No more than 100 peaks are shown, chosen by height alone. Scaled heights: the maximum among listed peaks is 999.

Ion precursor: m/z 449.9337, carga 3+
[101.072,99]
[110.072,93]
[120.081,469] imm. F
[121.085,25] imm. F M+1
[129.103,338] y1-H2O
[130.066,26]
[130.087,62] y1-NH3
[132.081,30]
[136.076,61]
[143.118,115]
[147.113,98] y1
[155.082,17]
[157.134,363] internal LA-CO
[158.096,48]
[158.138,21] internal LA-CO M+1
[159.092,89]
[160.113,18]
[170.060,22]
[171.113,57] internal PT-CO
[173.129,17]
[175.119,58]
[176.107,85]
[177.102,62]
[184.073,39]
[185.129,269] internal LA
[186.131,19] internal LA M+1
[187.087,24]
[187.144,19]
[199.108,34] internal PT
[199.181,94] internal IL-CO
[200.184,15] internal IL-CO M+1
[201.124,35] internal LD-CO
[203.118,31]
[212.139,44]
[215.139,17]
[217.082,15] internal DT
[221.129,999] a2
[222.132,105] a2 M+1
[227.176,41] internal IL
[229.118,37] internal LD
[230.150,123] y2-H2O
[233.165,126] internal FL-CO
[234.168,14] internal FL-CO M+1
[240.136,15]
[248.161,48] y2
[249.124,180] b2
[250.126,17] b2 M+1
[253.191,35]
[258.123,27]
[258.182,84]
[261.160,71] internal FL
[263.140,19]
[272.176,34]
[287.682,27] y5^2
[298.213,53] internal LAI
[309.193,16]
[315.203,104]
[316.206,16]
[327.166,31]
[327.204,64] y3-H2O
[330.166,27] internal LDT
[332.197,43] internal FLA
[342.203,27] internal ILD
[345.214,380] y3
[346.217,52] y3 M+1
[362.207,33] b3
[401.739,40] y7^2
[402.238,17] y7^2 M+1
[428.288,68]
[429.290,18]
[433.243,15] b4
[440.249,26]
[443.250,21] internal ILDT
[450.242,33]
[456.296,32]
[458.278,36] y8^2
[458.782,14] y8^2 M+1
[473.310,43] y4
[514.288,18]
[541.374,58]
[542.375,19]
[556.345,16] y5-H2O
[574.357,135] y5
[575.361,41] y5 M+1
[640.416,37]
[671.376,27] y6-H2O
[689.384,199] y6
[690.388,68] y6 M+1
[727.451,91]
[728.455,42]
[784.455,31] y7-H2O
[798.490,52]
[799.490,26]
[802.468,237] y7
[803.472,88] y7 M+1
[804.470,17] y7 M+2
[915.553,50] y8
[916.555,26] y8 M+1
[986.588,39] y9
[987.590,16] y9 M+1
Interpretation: TFLAILDTKPTK
Assignment confidence: very high
Lower-ranked matches: none found
Formula: C63H106N14O18; Monoisotopic mass: 1346.7810 Da; Intensity explained: 74%; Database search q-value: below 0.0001

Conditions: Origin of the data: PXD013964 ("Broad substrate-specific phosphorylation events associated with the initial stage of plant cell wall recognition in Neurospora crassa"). Sample origin: Neurospora crassa. The sample: strain: FGSC 2489; genotype: wild type; medium: Vogel's salts, pre-grown on 2% sucrose; treatment: D-galacturonic acid + L-rhamnose; dose: 1 mM each; time: 2 minute. Digestion protease: trypsin. Note that the instrument was Q Exactive.